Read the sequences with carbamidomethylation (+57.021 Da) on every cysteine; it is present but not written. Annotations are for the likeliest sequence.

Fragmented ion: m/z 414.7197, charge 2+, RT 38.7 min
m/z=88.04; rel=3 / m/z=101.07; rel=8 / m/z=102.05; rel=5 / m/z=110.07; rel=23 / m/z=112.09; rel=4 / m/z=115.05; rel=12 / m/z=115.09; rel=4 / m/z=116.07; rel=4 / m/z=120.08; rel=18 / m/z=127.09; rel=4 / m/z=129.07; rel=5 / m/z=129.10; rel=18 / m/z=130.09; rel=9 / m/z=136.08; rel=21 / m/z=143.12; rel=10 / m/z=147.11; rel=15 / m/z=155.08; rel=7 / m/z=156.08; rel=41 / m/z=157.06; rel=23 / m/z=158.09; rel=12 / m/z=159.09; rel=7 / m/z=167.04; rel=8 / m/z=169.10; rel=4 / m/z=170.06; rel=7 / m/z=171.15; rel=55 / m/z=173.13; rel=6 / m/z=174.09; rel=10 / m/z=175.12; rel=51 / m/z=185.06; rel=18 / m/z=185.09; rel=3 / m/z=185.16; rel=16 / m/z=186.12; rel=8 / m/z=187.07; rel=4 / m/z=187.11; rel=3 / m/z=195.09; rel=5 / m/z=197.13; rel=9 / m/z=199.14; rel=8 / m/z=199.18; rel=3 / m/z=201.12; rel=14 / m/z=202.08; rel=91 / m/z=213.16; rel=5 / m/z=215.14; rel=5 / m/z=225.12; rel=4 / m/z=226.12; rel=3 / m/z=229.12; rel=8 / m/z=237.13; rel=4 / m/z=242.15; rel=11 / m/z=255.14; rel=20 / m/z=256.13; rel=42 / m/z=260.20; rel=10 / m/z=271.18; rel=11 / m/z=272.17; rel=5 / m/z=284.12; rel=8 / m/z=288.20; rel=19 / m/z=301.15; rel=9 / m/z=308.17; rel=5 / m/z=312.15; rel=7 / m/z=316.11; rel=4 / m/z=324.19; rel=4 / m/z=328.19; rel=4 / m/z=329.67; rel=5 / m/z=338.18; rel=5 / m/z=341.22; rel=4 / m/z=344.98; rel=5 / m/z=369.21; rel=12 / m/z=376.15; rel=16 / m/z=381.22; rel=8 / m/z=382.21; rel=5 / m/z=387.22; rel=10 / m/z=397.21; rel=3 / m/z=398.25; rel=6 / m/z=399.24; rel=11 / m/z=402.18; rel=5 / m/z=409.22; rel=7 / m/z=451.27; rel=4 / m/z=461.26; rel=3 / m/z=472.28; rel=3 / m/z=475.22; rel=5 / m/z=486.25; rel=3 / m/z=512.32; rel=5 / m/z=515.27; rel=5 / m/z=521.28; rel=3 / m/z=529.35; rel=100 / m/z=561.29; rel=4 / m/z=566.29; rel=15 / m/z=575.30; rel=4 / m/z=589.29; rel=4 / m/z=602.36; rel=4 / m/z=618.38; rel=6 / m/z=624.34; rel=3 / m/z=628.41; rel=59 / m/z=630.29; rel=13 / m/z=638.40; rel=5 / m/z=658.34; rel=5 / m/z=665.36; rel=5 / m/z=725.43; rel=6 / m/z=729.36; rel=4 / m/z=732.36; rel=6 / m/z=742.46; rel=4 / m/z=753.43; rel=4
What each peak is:
156.08  y1 +H
255.14  y2 +V
402.18  y3 +M(+15.99)
515.27  y4 +L
630.29  y5 +D
729.36  y6 +V
199.14  b2 +VV
237.13  y2-H2O
338.18  y3-CH4SO
451.27  y4-CH4SO
566.29  y5-CH4SO
665.36  y6-CH4SO
171.15  a2
88.04  imm(D)
110.07  imm(H)
Proposed peptides: {"VVDLM(+15.99)VH": "95%"}
Modifications: oxidation on M5
Precursor error: +4.5 ppm
Matched intensity: 18%
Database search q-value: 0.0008
Residues whose order the peaks leave open: none

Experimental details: The biological material was derived from Zalophus californianus. The sample: material: cerebrospinal fluid; setting: stranded animals in rehabilitation, collected post-mortem. The protease used was trypsin. The instrument in this experiment was Orbitrap Fusion Lumos.